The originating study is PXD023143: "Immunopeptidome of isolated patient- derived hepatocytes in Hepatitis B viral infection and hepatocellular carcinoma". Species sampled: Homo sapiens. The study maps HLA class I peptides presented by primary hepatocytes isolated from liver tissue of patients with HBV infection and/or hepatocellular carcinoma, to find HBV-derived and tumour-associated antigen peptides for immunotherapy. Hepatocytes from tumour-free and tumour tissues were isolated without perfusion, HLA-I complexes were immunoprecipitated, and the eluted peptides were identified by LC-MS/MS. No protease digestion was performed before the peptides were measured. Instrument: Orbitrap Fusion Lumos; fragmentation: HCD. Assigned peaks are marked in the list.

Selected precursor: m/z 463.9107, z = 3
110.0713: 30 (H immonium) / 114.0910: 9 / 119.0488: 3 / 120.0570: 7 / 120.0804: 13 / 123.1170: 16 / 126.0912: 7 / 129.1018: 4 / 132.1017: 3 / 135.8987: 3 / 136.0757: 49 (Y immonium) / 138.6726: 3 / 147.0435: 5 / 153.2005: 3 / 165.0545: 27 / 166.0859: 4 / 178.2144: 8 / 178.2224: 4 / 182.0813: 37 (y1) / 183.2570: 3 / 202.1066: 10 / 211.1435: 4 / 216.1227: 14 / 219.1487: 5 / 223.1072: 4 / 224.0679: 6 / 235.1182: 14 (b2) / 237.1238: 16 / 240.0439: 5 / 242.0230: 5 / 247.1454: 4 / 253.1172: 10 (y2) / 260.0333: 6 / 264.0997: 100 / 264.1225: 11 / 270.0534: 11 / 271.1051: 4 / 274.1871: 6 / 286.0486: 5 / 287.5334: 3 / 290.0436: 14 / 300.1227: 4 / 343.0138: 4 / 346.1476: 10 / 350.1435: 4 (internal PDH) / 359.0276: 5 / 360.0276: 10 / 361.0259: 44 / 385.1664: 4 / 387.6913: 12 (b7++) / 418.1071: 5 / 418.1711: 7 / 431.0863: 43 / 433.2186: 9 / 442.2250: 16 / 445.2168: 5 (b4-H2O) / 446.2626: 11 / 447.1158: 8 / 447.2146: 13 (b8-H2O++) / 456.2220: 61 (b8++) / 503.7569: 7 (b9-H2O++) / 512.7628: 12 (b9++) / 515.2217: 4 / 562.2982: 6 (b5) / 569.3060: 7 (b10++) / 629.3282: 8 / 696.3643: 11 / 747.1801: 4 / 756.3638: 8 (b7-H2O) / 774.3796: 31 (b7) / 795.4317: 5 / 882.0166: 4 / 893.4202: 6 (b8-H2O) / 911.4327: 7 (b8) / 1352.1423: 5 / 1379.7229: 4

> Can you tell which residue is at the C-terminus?
It is tyrosine (Y).

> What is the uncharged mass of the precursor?
1388.710 Da, calculated as (m/z − 1.00728) × 3.

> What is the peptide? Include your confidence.
HPLDVPDHIIAY - 99%

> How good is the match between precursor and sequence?
With a calculated m/z of 463.9102, the error comes to +1.0 ppm.

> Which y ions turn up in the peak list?
y1 and y2.